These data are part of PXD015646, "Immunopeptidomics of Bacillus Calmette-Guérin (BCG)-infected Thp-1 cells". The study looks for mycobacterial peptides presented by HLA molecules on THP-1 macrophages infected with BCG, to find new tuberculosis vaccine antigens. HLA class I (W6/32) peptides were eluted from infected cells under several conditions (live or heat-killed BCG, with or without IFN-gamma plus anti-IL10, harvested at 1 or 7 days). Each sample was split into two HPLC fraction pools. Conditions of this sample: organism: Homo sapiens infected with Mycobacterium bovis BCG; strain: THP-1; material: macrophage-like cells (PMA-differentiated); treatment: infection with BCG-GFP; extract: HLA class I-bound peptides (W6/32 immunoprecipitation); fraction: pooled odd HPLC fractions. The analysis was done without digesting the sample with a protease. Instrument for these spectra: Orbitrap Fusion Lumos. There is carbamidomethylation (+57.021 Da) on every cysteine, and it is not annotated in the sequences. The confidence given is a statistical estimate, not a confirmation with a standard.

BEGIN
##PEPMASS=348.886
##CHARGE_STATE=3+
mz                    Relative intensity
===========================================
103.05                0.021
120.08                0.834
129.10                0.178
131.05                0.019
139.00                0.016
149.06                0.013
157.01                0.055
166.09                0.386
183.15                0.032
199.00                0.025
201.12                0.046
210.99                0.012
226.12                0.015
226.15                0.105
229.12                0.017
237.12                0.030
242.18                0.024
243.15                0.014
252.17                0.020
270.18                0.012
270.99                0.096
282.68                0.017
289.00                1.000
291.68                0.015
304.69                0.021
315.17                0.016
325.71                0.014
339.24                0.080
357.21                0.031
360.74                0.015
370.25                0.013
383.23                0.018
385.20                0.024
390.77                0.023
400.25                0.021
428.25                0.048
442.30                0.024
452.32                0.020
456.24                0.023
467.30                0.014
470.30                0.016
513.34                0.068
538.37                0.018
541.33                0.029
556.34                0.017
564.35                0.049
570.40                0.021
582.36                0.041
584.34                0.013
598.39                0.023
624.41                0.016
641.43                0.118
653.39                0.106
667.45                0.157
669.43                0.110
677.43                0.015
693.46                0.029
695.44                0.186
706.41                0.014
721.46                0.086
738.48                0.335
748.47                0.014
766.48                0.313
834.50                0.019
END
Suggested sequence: LPKLKDLAF [very high]
Modifications: none; Elemental formula: C51H85N11O12; Theoretical neutral mass: 1043.6379 Da; Explained intensity: 37%; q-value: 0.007; From protein: SLC35A4 upstream open reading frame protein (SLC35A4, L0R6Q1); Neutral mass: 1043.636 Da
Assignments:
Imm-F 120.08
y1+ 166.09
a2+ 183.15
y2+ 237.12
b3+ 339.24
int. LKD 357.21
int. KDLA 428.25
b4+ 452.32
int. LKDL 470.30
int. PKLKD 582.36
a6+ 667.45
b6-H2O+ 677.43
b6+ 695.44
y6+ 706.41
y7+ 834.50